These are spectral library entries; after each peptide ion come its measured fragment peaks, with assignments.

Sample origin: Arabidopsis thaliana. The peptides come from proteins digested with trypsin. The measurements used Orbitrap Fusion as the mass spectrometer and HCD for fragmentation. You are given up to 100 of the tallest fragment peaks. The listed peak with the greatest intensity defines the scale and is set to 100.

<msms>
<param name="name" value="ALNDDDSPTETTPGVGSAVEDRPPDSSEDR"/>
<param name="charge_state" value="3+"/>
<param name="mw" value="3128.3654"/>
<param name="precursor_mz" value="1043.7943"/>
<Mz>155.081 157.133 171.113 175.118 181.096 181.630 185.127 199.106 228.135 230.077 254.149 256.127 273.121 290.145 299.170 310.138 328.077 328.150 343.162 345.104 369.177 411.189 429.199 433.122 443.101 458.186 460.131 512.234 529.147 529.230 529.745 575.242 583.166 587.258 593.251 593.360 599.231 601.167 626.229 651.776 652.290 690.264 697.351 714.260 731.276 736.832 808.862 812.375 824.342 858.384 884.374 886.904 902.382 926.424 926.924 935.430 936.146 963.941 964.420 968.480 985.953 999.424 1024.454 1027.966 1036.477 1040.469 1041.459 1058.476 1091.989 1100.995 1101.497 1151.530 1152.025 1156.513 1173.520 1178.032 1191.052 1191.550 1200.050 1200.549 1229.087 1235.059 1243.561 1277.614 1285.545 1301.079 1301.584 1302.067 1341.614 1358.594 1416.605 1465.096 1473.631 1474.095 1479.702 1498.698 1599.675 1695.743 1807.847 1852.864</Mz>
<int>3 30 4 41 4 13 12 6 5 17 5 4 4 27 5 8 6 8 4 10 4 6 4 3 6 4 14 4 4 5 15 4 3 6 72 4 4 4 4 4 3 3 4 4 4 5 19 13 4 4 12 7 32 6 11 77 4 4 4 5 18 4 5 5 28 9 8 14 6 7 15 9 19 5 5 5 6 14 53 100 4 8 21 11 3 5 12 7 4 6 7 3 9 4 4 4 4 7 4 3</int>
<assignment>"internal-PG" "a2" "internal-AV" "y1" "internal-PT-H2O" "" "b2" "internal-PT" "internal-LN" "internal-ND" "internal-PGV" "internal-TPG" "y2-NH3" "y2" "b3" "internal-PPD" "" "internal-PTE" "internal-LND" "internal-NDD" "" "" "internal-PTET" "internal-DDDS" "" "internal-LNDD" "internal-NDDD" "" "" "b5" "y9^2+" "y5-H2O" "" "y10^2+" "y5" "" "" "" "" "y11^2+" "" "y6-H2O" "" "b7-NH3" "b7" "y13^2+" "y15^2+" "" "" "y16^2+" "y8-H2O" "y17^2+" "y8" "y18-H2O^2+" "y18-NH3^2+" "y18^2+" "" "" "" "" "y19^2+" "" "" "y20-NH3^2+" "y20^2+" "y9-H2O" "y9-NH3" "y9" "y21-H2O^2+" "y21^2+" "y21^2+ M+1" "y22^2+" "y22^2+ M+1" "" "y10" "" "y23-H2O^2+" "y23-H2O^2+ M+1" "y23^2+" "y23^2+ M+1" "" "y24-NH3^2+" "y24^2+" "" "" "y25^2+" "y25^2+ M+1" "" "" "y26^2+" "" "" "" "" "" "" "y15-NH3" "" "" ""</assignment>
</msms>
ID confidence: 99%